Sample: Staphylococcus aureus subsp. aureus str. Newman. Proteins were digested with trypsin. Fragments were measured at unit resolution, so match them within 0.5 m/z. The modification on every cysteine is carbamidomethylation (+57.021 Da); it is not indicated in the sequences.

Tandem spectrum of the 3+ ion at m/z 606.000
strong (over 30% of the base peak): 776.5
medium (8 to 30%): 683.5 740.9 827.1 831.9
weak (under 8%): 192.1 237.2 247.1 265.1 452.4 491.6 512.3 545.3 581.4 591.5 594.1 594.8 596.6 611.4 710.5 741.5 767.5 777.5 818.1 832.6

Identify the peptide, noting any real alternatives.
YTADYLADK(+8)GVVPFLK(+8)
Certainty: 0.99

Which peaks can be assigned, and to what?
237.2,a2
265.1,b2
512.3,y4
611.4,y5
683.5,y12++
740.9,y13++
767.5,y7
776.5,y14++
818.1,y15-H2O++
827.1,y15++
831.9,b15++

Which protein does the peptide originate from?
Fructose-bisphosphate aldolase class 1 (fda, A6QK93), residues 86 to 101.